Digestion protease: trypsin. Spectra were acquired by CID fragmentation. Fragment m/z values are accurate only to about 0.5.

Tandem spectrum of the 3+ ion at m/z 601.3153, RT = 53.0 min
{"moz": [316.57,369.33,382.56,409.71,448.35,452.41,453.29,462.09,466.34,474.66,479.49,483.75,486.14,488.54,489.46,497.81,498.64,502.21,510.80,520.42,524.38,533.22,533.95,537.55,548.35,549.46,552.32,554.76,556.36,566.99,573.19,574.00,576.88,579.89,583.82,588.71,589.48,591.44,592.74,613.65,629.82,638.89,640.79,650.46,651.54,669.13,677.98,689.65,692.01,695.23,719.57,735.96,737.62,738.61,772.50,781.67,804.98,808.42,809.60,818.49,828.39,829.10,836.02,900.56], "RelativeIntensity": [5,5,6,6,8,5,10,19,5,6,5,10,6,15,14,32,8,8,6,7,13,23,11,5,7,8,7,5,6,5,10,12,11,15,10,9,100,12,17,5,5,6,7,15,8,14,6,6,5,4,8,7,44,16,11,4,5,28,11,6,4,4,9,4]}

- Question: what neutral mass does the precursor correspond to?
  That works out to 1800.924 Da: (m/z − 1.00728) × 3.

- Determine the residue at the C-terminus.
  Lysine, i.e. K.

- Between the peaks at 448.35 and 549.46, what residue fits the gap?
  The spacing of 101.11 matches threonine (T), whose residue mass is 101.05.

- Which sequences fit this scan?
  TLLHAASNDAASTTTSLK
Match probability: 0.99

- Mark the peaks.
  y4 (448.35); y5 +T (549.46); y6 +T (650.46); y7 +S (737.62); y11++ (554.76); b11++ (533.22); b12++ +S (576.88); b14++ +TT (677.98); b9-H2O++ (453.29); y10++ or b10++ (497.81); y12-H2O++ or b6-H2O (589.48); b15-H2O++ or y7-H2O (719.57); y8 or b8 (808.42); y7 M+1 (738.61)

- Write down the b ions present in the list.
  b11, b12 and b14.